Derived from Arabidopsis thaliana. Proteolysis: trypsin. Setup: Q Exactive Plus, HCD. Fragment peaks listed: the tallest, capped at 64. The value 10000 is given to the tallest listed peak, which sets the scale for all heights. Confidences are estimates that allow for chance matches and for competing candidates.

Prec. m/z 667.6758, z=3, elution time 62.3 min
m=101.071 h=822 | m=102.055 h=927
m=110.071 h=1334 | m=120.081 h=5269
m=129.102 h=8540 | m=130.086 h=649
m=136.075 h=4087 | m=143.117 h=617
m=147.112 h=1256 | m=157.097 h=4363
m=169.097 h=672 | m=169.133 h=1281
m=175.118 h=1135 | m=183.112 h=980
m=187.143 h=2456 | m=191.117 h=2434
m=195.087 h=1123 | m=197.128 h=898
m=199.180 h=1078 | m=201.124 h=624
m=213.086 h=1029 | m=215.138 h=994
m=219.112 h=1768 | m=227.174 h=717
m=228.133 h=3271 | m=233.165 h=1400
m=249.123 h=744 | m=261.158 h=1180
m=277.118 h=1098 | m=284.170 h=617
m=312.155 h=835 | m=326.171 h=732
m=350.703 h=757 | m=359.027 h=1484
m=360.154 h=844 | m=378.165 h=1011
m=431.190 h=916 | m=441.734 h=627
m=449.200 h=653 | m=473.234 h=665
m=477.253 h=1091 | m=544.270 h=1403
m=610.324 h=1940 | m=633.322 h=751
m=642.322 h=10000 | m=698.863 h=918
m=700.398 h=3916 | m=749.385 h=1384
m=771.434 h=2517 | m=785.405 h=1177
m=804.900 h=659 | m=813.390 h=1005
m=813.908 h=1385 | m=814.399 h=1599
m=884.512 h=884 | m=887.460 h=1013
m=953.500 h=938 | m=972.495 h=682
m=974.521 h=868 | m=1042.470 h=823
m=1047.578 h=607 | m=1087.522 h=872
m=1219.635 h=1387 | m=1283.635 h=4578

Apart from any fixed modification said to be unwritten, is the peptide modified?
Yes, the peptide has oxidation on M12 and a diglycine remnant of ubiquitin on K13.

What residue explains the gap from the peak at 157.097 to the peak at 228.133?
Spacing 71.036 -> alanine (A), residue mass 71.037.

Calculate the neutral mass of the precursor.
2000.006 Da, found by subtracting 1.00728 from the m/z and multiplying the difference by 3.

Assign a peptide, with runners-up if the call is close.
GVAFETIPVDLM(+15.99)K(+114.04)GEHK, 0.99

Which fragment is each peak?
E immonium at 102.055; H immonium at 110.071; F immonium at 120.081; a2 at 129.102; y1-NH3 at 130.086; y1 at 147.112; b2 at 157.097; internal-PV-CO at 169.133; internal-TI-CO at 187.143; internal-AF-CO at 191.117; internal-PV at 197.128; internal-TI at 215.138; internal-AF at 219.112; b3 at 228.133; internal-FE-CO at 249.123; internal-FE at 277.118; y2 at 284.170; internal-PVD at 312.155; internal-FET-H2O at 360.154; internal-FET at 378.165; internal-AFET at 449.200; y10-CH4SO²⁺ at 610.324; y10-H2O²⁺ at 633.322; y10²⁺ at 642.322; y11²⁺ at 698.863; y12²⁺ at 749.385; y13-H2O²⁺ at 804.900; y13²⁺ at 813.908; y7 at 972.495; y8 at 1087.522; y10-CH4SO at 1219.635; y10 at 1283.635